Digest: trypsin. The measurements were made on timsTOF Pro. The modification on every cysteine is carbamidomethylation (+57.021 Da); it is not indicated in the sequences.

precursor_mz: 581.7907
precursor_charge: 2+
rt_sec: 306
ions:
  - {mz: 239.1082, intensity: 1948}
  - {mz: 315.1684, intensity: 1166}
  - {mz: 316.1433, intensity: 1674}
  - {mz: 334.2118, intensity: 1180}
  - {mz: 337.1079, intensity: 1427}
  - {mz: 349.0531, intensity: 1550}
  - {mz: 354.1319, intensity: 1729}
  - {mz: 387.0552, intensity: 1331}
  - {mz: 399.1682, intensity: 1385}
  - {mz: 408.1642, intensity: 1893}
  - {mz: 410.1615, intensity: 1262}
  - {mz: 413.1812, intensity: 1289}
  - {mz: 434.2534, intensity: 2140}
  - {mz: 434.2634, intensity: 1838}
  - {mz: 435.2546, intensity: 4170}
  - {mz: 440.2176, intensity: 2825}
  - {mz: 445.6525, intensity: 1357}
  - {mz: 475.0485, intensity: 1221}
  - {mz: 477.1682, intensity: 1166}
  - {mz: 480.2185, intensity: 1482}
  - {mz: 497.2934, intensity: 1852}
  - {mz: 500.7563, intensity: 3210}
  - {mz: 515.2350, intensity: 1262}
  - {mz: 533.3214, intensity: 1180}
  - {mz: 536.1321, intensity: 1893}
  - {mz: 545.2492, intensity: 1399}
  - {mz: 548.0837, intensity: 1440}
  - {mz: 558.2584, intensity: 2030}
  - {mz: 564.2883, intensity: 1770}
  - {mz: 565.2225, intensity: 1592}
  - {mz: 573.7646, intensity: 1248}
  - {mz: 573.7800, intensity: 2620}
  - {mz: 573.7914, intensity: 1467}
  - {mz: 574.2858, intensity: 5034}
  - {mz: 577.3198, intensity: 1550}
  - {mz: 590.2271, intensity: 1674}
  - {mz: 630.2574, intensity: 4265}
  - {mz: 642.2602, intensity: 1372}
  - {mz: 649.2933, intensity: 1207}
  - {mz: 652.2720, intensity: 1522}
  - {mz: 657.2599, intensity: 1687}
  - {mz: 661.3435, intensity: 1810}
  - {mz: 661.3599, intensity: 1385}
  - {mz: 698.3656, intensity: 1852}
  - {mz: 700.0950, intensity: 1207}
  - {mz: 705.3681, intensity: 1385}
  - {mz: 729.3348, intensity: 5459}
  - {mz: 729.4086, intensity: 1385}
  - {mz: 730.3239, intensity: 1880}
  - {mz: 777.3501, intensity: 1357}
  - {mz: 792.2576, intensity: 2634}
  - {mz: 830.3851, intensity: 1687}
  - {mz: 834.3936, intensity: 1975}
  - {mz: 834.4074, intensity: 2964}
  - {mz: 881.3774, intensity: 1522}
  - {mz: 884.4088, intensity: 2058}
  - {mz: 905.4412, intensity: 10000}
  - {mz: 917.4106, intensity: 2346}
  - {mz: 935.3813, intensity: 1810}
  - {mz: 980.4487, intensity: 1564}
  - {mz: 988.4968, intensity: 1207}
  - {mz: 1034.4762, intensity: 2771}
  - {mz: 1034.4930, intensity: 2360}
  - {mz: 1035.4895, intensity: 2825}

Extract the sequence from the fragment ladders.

Since the precursor at m/z 581.7907 has charge 2+, its neutral mass is 1161.567 Da.

Here is the y series, read from the C-terminus and starting from water plus a proton (19.018):
y? 434.2634: +415.2456 = a gap that this step does not resolve
y? 533.3214: +99.0580 = V
y? 705.3681: +172.0467 = a gap that fits D + G (order open)
y? 834.4074: +129.0393 = E
y? 905.4412: +71.0338 = A
y? 1034.4930: +129.0518 = E
Step from the final y ion to the whole peptide (MH+): 128.08 = K

Reading from the N-terminal end, the b series starts at a proton (1.007):
b? 515.2350: +514.2277 = a gap that this step does not resolve
b? 630.2574: +115.0224 = D
b? 729.3348: +99.0774 = V
b? 830.3851: +101.0503 = T
b? 917.4106: +87.0255 = S
From: last b ion; to: whole peptide (MH+ - H2O); difference: 227.15 = a gap that fits A + R, or K + V (order open)

Joining the ladders at b 515.2350 and y 705.3681: 57.02 = G

Result: KEAEGDVTS[gap 227.15], incomplete where a mass is shown.

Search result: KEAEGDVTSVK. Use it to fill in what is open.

VK weighs 227.163, for the gap of 227.15.
Peptide mass: 1161.588 Da (calculated).

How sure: 0.90
Peaks accounted for: {"434.2634": "y4", "533.3214": "y5", "705.3681": "y7", "834.4074": "y8", "905.4412": "y9", "1034.4930": "y10", "515.2350": "b5", "630.2574": "b6", "729.3348": "b7", "830.3851": "b8", "917.4106": "b9", "440.2176": "b4-18", "1035.4895": "y10 iso1"}